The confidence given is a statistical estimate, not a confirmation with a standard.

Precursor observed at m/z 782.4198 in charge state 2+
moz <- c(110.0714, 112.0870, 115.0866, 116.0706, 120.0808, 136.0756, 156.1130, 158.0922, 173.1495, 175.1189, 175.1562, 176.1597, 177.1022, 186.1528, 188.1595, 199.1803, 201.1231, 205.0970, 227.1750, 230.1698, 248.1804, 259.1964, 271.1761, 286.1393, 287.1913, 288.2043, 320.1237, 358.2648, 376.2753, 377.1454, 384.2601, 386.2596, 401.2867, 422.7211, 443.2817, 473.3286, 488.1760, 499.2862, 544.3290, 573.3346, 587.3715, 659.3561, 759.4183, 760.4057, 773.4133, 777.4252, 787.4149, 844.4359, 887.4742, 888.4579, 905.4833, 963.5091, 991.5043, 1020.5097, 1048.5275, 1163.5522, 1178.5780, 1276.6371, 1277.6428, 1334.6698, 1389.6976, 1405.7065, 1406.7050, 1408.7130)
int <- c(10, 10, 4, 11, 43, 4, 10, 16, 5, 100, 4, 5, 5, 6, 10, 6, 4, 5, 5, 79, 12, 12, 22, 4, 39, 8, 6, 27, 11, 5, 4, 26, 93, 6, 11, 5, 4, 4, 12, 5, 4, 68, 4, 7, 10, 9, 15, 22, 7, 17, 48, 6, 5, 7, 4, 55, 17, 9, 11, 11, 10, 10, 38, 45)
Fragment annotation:
175.12  y1
401.29  y3
230.17  intact tag
659.36  b5
1163.55  b10
905.48  y8
120.08  imm F
287.19  b1
358.26  a2
386.26  b2
844.44  b7
271.18  y2-NH3
1178.58  y11
888.46  y8-NH3
158.09  y1-NH3
787.41  b6
259.20  a1
544.33  b4
1277.64  y12
443.28  b3
112.09  imm R-NH3
773.41  precursor-H2O++
777.43  y7
1276.64  b11
288.20  y2
887.47  y8-H2O
760.41  y7-NH3
1020.51  y9
320.12  internal FGD
199.18  internal IL-CO
963.51  a8
991.50  b8
205.10  internal GF
377.15  internal GFGD
573.33  y5
177.10  internal GF-CO
227.18  internal IL
759.42  y7-H2O
286.14  internal GDI
384.26  y3-NH3
1048.53  b9
499.29  y4-NH3
Top candidate: [TMT6plex]-GVGTDQGFGDILR, firm
Molecular formula: C65[13C]4H111N18[15N]O22 | Bonds covered: 12 of 12 | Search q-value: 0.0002 | From protein: S100/CaBP-9k-type calcium binding subdomain domain-containing protein (s100v2, A0A669D1W9) | Residues: 77-89 | Protein's organism: Oreochromis niloticus | Precursor neutral mass: 1562.825 Da

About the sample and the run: Material from Oreochromis niloticus niloticus was analysed. Conditions of this sample: fraction: 10. Enzyme: trypsin. Peptides were fragmented with HCD and the spectra were recorded on Q Exactive.